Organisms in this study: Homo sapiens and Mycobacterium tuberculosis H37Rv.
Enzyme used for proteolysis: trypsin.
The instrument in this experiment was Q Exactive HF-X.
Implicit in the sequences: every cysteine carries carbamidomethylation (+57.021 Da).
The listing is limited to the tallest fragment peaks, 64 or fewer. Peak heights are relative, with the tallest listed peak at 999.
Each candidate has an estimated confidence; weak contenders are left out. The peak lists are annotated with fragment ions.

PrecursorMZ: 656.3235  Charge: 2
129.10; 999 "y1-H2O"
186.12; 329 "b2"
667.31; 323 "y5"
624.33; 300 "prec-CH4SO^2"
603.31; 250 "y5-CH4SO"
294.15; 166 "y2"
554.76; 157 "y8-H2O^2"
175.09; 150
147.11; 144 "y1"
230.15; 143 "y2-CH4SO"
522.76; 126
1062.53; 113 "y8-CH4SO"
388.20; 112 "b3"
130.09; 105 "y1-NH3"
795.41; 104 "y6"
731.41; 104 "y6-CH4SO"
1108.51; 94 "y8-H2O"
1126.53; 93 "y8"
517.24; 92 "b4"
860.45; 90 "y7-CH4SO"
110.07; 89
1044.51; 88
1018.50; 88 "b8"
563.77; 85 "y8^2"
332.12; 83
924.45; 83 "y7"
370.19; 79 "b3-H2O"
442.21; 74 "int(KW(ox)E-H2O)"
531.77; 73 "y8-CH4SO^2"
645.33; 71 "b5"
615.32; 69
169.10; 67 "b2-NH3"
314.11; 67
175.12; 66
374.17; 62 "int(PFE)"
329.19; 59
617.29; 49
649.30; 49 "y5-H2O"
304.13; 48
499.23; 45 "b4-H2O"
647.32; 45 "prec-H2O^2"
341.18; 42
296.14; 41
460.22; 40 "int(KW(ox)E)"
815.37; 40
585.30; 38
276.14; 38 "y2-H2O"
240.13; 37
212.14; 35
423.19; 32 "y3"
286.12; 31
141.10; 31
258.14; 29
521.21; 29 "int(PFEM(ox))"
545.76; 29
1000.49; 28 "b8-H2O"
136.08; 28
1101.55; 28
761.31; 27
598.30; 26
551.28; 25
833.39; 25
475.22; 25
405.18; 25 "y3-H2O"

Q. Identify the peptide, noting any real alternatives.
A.
- GKW(ox)EKPFEM(ox)K | 90%

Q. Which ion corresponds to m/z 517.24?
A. m/z 517.24 corresponds to b4, i.e. the first 4 residues (GKWE), charge 1+.

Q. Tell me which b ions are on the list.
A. b2, b3, b4, b5 and b8.

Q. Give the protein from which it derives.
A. Alpha-1-antiproteinase (SERPINA1, P34955, Bos taurus), residues 214 to 223.